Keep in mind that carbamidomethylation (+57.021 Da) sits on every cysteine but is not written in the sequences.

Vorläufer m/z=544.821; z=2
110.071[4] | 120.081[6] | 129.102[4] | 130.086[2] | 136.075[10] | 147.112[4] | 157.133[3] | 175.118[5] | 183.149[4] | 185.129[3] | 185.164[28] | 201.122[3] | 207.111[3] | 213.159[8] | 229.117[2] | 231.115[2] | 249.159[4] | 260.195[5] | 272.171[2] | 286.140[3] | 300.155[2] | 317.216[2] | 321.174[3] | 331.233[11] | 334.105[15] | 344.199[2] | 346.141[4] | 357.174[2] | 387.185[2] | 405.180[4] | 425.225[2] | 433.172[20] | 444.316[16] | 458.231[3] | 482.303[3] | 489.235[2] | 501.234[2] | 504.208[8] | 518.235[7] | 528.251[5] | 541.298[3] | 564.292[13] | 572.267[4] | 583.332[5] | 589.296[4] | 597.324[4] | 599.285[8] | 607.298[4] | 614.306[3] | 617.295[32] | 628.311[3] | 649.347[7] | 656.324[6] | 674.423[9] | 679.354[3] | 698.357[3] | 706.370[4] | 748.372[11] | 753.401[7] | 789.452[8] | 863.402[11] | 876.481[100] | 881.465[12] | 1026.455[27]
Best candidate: LVSDMVLAIK (99%)
Chemical formula: C49H89N11O14S | Calculated mass: 1087.6311 Da | Cleavages seen: 7 of 9 | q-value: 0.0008 | Source protein: Lysine--tRNA ligase (PPAR00522_LOCUS17326, A0A7S0YMZ5) | Residues: 416-425 | Observed mass: 1087.627 Da | Stretches of unproven order: L1-V2, M5-V6
Identified fragments: y(1)-H2O at 129.102; y(1)-NH3 at 130.086; y(1) at 147.112; a(2) at 185.164; b(2) at 213.159; y(2) at 260.195; y(3) at 331.233; int. SDM at 334.105; int. MVL at 344.199; int. DMV at 346.141; int. VSDM at 433.172; y(4) at 444.316; b(5)-H2O at 528.251; y(6) at 674.423; y(7) at 789.452; y(8) at 876.481

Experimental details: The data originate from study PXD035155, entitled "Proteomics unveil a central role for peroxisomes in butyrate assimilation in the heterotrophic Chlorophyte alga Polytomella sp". Sampled organism(s): Polytomella sp. SAG 198.80. Sample conditions: strain: SAG 198.80; material: cells; medium: HBP medium with butyrate (1 gC/L); time: exponential growth phase. Proteins were digested with trypsin. These spectra were measured on Q Exactive HF.